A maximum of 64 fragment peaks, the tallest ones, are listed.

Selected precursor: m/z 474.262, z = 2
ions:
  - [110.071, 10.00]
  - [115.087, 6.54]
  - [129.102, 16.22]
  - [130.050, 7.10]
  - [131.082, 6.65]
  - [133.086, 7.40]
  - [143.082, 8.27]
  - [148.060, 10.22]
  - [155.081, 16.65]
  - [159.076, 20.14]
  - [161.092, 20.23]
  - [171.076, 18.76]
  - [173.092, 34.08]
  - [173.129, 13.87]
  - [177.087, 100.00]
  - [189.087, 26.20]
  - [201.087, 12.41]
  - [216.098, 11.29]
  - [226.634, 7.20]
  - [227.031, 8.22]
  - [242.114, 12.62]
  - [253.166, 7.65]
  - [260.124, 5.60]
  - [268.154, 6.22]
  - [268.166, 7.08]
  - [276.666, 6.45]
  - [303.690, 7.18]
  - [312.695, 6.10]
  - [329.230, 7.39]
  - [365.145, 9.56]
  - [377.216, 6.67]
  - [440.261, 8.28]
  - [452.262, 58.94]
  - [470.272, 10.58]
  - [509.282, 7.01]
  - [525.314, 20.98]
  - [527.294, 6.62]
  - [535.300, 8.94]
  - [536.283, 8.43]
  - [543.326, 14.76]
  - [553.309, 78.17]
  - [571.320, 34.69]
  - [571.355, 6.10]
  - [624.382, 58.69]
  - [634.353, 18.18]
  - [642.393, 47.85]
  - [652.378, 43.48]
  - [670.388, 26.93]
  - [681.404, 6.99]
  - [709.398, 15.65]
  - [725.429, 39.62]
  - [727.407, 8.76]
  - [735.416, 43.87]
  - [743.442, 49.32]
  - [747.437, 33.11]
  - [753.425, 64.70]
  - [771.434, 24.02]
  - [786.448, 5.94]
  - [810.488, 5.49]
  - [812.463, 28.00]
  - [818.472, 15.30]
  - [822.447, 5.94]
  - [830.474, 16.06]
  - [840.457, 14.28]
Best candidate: EAIRTVTSA [99%]
Calculated monoisotopic mass: 946.5084 Da | Backbone bonds with an ion: 7 of 8 | Source protein: EH domain-containing protein 2 (EHD2, Q9NZN4) | Residues: 16-24 | Precursor neutral mass: 946.509 Da | Order not shown by the fragments: S8-A9
Explained peaks: 177.087 -> y2, 634.353 -> y6, 747.437 -> y7, 818.472 -> y8, 201.087 -> b2, 470.272 -> b4, 571.320 -> b5, 670.388 -> b6, 771.434 -> b7, 159.076 -> y2-H2O, 260.124 -> y3-H2O, 452.262 -> b4-H2O, 226.634 -> b4-H2O^2, 553.309 -> b5-H2O, 652.378 -> b6-H2O, 753.425 -> b7-H2O, 377.216 -> b7-H2O^2, 840.457 -> b8-H2O, 173.092 -> a2, 543.326 -> a5, 642.393 -> a6, 743.442 -> a7, 161.092 -> internal-TS-CO, 171.076 -> internal-TS-H2O, 189.087 -> internal-TS

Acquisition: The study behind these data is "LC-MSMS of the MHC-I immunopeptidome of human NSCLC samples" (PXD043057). Organism(s): Homo sapiens. The sample: material: lung tumor tissue; clinical group: non-small cell lung carcinoma; extract: MHC class I immunoprecipitation (W6/32), eluted peptides. No protease was added before measurement. Instrument | orbitrap.